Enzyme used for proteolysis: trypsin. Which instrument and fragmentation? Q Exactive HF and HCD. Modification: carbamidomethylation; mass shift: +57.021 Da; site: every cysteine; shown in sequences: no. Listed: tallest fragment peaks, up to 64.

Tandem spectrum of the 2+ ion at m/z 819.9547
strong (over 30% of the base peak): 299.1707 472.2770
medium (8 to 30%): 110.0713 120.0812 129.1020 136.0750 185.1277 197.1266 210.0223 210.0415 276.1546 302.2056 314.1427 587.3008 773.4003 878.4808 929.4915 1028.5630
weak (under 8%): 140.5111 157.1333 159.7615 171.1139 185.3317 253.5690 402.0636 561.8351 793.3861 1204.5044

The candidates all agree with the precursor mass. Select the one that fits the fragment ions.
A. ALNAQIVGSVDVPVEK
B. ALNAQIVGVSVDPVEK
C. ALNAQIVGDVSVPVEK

B, sequence ALNAQIVGVSVDPVEK. For the b and y ions, the match counts are 6 for A, 8 for B and 6 for C.

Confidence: almost certain
Ion assignments:
m/z 129.1020: y1-H2O
m/z 157.1333: a2
m/z 185.1277: b2
m/z 197.1266: int PV
m/z 276.1546: y2
m/z 299.1707: b3
m/z 314.1427: int NAQ
m/z 472.2770: y4
m/z 587.3008: y5
m/z 773.4003: y7
m/z 929.4915: y9
m/z 1028.5630: y10